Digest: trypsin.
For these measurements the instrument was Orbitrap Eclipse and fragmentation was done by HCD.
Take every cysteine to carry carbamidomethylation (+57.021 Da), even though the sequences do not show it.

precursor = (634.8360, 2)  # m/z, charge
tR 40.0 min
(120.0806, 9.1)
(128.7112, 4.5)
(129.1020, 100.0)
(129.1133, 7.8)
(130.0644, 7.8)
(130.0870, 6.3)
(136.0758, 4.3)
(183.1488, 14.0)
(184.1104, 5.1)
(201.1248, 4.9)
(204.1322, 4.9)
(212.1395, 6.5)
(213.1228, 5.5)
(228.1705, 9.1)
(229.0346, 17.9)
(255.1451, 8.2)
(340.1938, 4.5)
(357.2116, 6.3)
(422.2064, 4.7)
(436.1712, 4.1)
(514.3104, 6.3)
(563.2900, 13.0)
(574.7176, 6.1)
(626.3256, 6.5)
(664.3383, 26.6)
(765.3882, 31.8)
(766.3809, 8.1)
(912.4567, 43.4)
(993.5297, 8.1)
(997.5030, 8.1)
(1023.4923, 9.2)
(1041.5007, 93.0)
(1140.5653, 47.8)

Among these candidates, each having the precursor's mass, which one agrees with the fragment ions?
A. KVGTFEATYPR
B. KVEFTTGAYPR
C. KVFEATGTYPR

The answer is KVEFTTGAYPR, option B. Matched b and y ions by option: 4 for A, 9 for B and 5 for C.

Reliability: 99%
Ions assigned:
1041.5007	y9
1140.5653	y10
912.4567	y8
765.3882	y7
664.3383	y6
563.2900	y5
1023.4923	y9-H2O
120.0806	imm F
228.1705	b2
255.1451	y2-NH3
997.5030	b9
129.1133	imm R
626.3256	precursor-NH3++
357.2116	b3
136.0758	imm Y